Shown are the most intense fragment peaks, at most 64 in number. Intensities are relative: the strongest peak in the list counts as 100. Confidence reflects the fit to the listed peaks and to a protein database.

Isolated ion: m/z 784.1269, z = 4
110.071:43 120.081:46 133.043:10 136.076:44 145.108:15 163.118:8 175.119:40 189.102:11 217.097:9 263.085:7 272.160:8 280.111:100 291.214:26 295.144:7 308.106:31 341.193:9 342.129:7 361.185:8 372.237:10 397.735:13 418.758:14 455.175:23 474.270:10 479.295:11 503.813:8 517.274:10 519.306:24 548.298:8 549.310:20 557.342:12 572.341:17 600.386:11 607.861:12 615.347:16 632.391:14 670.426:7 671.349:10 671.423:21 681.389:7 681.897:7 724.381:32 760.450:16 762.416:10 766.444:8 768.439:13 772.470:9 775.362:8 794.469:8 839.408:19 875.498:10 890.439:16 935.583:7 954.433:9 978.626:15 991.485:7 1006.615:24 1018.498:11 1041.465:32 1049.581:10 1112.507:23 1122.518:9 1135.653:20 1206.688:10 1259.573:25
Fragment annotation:
m/z 175.119: y1
m/z 549.310: y4
m/z 890.439: y7
m/z 991.485: y8
m/z 1122.518: y9
m/z 372.237: b2
m/z 519.306: b3
m/z 632.391: b4
m/z 760.450: b5
m/z 342.129: internal PED
m/z 110.071: immonium H
m/z 120.081: immonium F
m/z 136.076: immonium Y
m/z 145.108: intact tag
Matches:
- (+144.10)-NIFLQYASTEVDGEHYMTPEDFVQR: 0.90
Molecular formula: C137[13C]3H205N34[15N]O45S
Calculated mass: 3132.4621 Da
Error: +5.2 ppm
Cleavages seen: 9 of 24
Species: Mus musculus
Observed mass: 3132.478 Da
Residues the ladder does not order: N1-I2, Y6-Y16, P19-D21, F22-Q24

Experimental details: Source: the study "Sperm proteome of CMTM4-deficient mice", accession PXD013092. Sample species: Mus musculus. Proteolysis was carried out with trypsin. Spectra were acquired on Q Exactive.